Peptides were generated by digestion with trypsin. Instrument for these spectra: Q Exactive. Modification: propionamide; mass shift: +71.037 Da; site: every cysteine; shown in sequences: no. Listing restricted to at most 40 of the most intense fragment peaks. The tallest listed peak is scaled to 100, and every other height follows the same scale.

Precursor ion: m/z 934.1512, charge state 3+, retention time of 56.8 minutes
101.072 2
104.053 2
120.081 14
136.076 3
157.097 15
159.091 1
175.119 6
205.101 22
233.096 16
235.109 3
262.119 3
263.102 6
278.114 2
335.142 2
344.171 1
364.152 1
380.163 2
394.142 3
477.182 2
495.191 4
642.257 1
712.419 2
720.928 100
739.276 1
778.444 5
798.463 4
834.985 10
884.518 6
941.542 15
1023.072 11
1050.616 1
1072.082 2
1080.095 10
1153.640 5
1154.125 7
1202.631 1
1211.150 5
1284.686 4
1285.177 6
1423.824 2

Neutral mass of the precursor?
Applying (m/z − 1.00728) × 3 yields 2799.432 Da.

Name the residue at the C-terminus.
Arginine, symbol R.

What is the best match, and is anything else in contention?
TMFDFNYNVLDPYILRPVAVAWR, high, 99%

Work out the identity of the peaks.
[(104.053, "immonium M"), (120.081, "immonium F"), (136.076, "immonium Y"), (159.091, "immonium W"), (175.119, "y1"), (205.101, "a2"), (233.096, "b2"), (235.109, "int FD-CO"), (262.119, "int FN"), (263.102, "int FD"), (278.114, "int NY"), (344.171, "y2-NH3"), (380.163, "b3"), (394.142, "int MFD"), (477.182, "b4-H2O"), (495.191, "b4"), (642.257, "b5"), (712.419, "y12-NH3++"), (720.928, "y12++"), (739.276, "b6-NH3"), (778.444, "y13++"), (798.463, "y7"), (834.985, "y14++"), (884.518, "y15++"), (941.542, "y16++"), (1023.072, "y17++"), (1050.616, "y9-NH3"), (1080.095, "y18++"), (1202.631, "y20-NH3++"), (1211.150, "y20++"), (1284.686, "y21++"), (1285.177, "y21++ isotope"), (1423.824, "y12-NH3")]

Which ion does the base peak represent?
m/z 720.928 is identified as y12++, representing the last 12 residues (PYILRPVAVAWR), charge 2+.

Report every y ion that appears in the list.
y1, y7, y12, y13, y14, y15, y16, y17, y18, y20 and y21.